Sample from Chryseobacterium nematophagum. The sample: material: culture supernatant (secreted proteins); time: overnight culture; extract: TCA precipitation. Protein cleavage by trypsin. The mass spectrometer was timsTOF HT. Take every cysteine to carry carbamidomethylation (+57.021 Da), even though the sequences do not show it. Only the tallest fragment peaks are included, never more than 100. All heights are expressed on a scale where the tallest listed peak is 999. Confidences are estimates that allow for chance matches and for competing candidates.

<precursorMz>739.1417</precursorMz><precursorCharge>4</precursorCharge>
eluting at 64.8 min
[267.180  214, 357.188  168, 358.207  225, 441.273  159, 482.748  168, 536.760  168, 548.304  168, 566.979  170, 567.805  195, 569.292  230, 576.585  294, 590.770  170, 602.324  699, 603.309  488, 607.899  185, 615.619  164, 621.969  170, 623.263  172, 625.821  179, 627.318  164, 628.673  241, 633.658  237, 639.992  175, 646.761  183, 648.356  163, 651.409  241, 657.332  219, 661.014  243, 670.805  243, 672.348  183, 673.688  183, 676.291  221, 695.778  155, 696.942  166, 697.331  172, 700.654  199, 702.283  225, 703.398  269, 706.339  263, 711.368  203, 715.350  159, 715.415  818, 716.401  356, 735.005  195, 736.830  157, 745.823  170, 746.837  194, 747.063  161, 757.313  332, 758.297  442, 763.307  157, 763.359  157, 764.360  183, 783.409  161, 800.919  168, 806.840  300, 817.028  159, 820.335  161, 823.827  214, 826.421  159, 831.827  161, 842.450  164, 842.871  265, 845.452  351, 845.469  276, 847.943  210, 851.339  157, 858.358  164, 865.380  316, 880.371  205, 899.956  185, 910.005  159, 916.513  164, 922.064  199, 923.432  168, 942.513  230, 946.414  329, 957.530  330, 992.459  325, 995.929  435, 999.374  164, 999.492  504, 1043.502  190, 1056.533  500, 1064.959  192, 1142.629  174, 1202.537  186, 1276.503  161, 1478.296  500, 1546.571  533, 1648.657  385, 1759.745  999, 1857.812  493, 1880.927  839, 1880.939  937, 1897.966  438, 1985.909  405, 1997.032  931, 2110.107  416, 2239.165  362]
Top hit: IKHPSEFCAVGDKLDVTVLELDIQAR
Conf.: 60%
Other possibilities: another sequence or form 40%
Precursor neutral mass: 2952.538 Da
Assigned peaks: 357.188 y_3-NH3+, 358.207 y_6++, 602.324 y_5+, 715.415 y_6+, 747.063 b_20+++, 783.409 b_14-NH3++, 942.513 y_17++, 957.530 y_8+, 999.492 b_8+, 1880.927 b_17-NH3+, 1897.966 b_17+, 1997.032 b_18+, 2110.107 b_19+, 2239.165 b_20+